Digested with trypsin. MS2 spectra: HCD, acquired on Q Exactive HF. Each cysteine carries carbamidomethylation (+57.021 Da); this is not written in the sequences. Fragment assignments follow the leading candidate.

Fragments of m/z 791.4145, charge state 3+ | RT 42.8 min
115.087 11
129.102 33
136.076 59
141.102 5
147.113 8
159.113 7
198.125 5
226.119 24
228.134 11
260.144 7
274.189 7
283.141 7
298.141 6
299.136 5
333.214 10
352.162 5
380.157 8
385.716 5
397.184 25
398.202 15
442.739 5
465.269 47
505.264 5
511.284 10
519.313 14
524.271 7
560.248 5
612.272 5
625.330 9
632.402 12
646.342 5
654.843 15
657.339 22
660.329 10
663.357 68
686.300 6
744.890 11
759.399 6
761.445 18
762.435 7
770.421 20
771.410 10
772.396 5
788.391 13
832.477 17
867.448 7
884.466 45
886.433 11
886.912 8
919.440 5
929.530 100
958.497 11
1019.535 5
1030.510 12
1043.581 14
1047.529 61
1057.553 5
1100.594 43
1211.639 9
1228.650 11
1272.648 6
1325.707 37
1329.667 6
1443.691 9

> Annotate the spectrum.
y1 +K 147.113, y3 +SV 333.214, y5 +SV 519.313, y6 +L 632.402, y7 +E 761.445, y8 +A 832.477, y9 +P 929.530, y9²⁺ 465.269, y10 +N 1043.581, y11 +G 1100.594, y12 +Q 1228.650, y13 +P 1325.707, y13²⁺ 663.357, y14²⁺ +Y 744.890, b2 +KM 260.144, b6 657.339, b7 +I 770.421, b7²⁺ 385.716, b8 +N 884.466, b8²⁺ 442.739, b9 +Y 1047.529, b9²⁺ 524.271, b11 +PQ 1272.648, b12 +G 1329.667, b13 +N 1443.691, y1-H2O 129.102, y12-NH3 1211.639, y13-NH3²⁺ 654.843, b8-NH3 867.448, b9-NH3 1030.510, a9 1019.535, internal PQ-CO 198.125, internal PQ 226.119, internal IN 228.134, internal PQG 283.141, internal PAE 298.141, internal PSN 299.136, internal PQGN 397.184, internal PSNV 398.202, internal PSNVI 511.284, internal PSNVIN 625.330, imm. Y 136.076

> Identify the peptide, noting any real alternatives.
KMPSNVINYPQGNPAELSVSVK
Confidence in the match: very strong

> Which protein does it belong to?
Soluble scavenger receptor cysteine-rich domain-containing protein SSC5D (SMAX5B_008157, A0A2U9CTD0), residues 1251 to 1272; number of other genes with the same peptide: 2.